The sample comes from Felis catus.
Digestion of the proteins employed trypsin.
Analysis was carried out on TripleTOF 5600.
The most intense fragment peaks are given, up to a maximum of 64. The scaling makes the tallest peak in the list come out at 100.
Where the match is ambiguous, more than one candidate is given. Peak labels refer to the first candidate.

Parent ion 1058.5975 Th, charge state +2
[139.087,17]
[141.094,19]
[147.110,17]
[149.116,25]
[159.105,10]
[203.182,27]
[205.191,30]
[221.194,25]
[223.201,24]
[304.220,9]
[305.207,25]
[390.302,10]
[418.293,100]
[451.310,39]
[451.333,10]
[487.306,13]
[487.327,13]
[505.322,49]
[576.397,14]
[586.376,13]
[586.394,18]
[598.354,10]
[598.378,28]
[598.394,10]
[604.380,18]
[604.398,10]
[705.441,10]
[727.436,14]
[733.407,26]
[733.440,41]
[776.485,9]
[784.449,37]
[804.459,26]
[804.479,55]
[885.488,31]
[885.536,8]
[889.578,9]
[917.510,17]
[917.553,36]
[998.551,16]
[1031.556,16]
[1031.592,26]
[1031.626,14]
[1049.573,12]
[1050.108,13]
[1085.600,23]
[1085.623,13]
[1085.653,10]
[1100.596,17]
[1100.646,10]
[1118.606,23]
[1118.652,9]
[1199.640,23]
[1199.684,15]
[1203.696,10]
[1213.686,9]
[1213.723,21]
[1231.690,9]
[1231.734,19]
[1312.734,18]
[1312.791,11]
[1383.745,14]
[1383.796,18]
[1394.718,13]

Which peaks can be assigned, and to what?
390.302	a1
418.293	b1
451.310	y1
487.327	b2-H2O
505.322	b2
576.397	a3
586.394	b3-H2O
598.394	y2
604.398	b3
705.441	a4
727.436	y3
733.440	b4
776.485	a5
784.449	y4
804.479	b5
885.488	y5
917.553	b6
1031.592	b7
1050.108	p-NH3 2+
1085.623	y7
1100.646	b8-H2O
1118.652	b8
1199.640	y8
1213.723	b9-H2O
1231.734	b9
1312.734	y9
1383.796	y10

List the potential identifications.
[+304.2054]-LSVEALNSLTGEFK[+304.2054]
ID confidence: almost certain, 99%

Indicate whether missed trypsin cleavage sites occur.
Zero.

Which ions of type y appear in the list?
y1, y2, y3, y4, y5, y7, y8, y9 and y10.